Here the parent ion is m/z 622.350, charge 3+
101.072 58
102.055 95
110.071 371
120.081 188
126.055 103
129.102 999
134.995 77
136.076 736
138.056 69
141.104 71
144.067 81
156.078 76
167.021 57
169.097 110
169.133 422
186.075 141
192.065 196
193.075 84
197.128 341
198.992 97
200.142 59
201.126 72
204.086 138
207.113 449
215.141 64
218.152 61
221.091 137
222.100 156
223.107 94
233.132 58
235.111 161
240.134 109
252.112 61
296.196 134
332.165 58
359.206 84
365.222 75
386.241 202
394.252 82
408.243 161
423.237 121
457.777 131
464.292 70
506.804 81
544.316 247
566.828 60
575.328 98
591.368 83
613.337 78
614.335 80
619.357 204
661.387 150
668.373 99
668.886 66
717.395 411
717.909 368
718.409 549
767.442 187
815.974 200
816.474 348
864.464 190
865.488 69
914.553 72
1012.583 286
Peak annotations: 110.071 is Imm-H; 129.102 is y1-H2O+; 136.076 is Imm-Y; 200.142 is y2-H2O+; 201.126 is y2-NH3+; 207.113 is a2+; 218.152 is y2+; 235.111 is b2+; 240.134 is PAA internal; 296.196 is PVV internal; 332.165 is b3+; 359.206 is y7++; 386.241 is y4+; 423.237 is VSVH internal; 464.292 is PVVPA internal; 506.804 is y10++; 544.316 is y16+++; 575.328 is y11++; 619.357 is PVVSVH internal; 668.373 is y13++; 717.395 is y7+; 717.909 is y14++; 718.409 is y14++ isotope; 767.442 is y15++; 815.974 is y16++; 816.474 is y8+; 1012.583 is y10+
Best hit: YAPVVSVHPVVPAYPAAK (confidence 99%)
Share of listed intensity explained: 61%; Bonds covered: 10 of 17; From protein: Uncharacterized protein LOC103524954 isoform X1 (LOC103524954, A0A3Q0III8); Location: 33-50; Order not shown by the fragments: Y1-A2, S6-V7, P9-V10, P12-Y14, P15-A16, A17-K18

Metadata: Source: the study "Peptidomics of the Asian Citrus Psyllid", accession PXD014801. Organism(s): Diaphorina citri. The samples were not digested with a protease. Source instrument: Orbitrap Fusion Lumos.